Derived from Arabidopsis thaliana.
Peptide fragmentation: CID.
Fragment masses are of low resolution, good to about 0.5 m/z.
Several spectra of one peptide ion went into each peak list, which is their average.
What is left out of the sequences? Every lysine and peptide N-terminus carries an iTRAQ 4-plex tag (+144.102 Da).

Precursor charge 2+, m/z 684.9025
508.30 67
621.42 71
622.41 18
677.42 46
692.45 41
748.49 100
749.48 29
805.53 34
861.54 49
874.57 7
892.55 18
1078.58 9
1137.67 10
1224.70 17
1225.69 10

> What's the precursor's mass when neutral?
Mass (neutral) 1367.790 Da, computed as (m/z − 1.00728) × 2.

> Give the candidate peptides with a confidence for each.
SYLIAISGEK
Confidence: secure

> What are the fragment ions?
- 508.30: b3+
- 621.42: b4+
- 622.41: b4+ iso1
- 677.42: y5+
- 692.45: b5+
- 748.49: y6+
- 749.48: y6+ iso1
- 805.53: b6+
- 861.54: y7+
- 874.57: b7-H2O+
- 892.55: b7+
- 1078.58: b9+
- 1137.67: y9+

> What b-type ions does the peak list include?
b3, b4, b5, b6, b7 and b9.

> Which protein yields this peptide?
Photosystem I reaction center subunit III, chloroplastic (PSAF, Q9SHE8), residues 170 to 179.

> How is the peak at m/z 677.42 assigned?
The peak at m/z 677.42 is the ion y5+, which here means the last 5 residues (ISGEK), charge 1+.